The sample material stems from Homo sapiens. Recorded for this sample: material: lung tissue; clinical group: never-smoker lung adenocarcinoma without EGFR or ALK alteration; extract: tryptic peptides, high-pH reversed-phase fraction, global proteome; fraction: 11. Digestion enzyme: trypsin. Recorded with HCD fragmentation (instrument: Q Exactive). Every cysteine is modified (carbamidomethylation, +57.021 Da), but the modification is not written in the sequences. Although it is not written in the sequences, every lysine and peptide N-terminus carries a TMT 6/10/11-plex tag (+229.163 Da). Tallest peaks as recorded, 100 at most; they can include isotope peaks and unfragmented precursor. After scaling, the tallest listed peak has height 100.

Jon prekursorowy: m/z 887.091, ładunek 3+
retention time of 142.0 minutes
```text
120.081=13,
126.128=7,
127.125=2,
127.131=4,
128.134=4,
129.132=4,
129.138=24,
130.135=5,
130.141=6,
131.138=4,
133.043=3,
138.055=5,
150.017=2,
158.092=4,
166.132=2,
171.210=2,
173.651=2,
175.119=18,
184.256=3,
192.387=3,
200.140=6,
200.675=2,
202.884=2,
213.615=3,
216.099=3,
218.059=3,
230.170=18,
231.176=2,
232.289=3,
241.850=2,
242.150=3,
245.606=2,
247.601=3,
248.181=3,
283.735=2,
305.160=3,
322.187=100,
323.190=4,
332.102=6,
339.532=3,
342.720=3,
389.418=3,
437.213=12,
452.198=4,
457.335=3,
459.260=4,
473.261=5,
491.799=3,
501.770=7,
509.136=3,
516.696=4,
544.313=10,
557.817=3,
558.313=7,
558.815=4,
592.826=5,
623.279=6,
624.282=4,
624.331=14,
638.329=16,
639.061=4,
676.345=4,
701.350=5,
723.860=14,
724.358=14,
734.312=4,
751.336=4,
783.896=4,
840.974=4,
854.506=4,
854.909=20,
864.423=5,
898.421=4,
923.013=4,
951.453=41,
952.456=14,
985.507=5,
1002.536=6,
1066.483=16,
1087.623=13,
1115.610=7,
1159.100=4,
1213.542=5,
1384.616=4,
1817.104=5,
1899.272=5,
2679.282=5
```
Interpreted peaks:
- 322.187: y2
- 951.453: y8
- 129.138: reporter ion
- 854.909: b13++
- 175.119: y1
- 230.170: cleaved tag
- 1066.483: y9
- 638.329: b9++
- 952.456: y8 13C
- 724.358: b11++ 13C
- 723.860: b11++
- 1087.623: a8
- 120.081: Imm-F
- 437.213: y3
- 126.128: reporter ion
- 558.313: b8++
- 501.770: b7++
- 1115.610: b8
- 130.141: reporter ion
- 1002.536: b7
- 623.279: y5
- 332.102: internal-CGN
- 473.261: b6++
- 1213.542: y10
- 130.135: reporter ion
- 864.423: y7
- 985.507: b7-NH3
- 558.815: b8++ 13C
- 129.132: reporter ion
- 751.336: y6
- 1384.616: y12
- 898.421: b14++
- 128.134: reporter ion
- 734.312: y6-NH3
- 131.138: reporter ion
- 127.131: reporter ion
- 158.092: y1-NH3
- 323.190: y2 13C
- 624.282: y5 13C
- 305.160: y2-NH3
- 342.720: b4++
- 242.150: internal-IQ
- 218.059: internal-CG
- 133.043: Imm-C(cam)
- 127.125: reporter ion
Candidate: LRGQTCGLCGNFN[+0.9840]SIQADDFR, probability 0.99
PTMs: deamidation on N13 | Molecular formula: C108[13C]4H176N33[15N]O37S2 | Intensity explained: 75% | Bonds covered: 14 of 20 | Source protein: Mucin-5AC (MUC5AC, P98088) | Organism: Homo sapiens | Precursor neutral mass: 2658.251 Da | Order not shown by the fragments: L1-Q4, T5-C6, G10-N11, A17-D18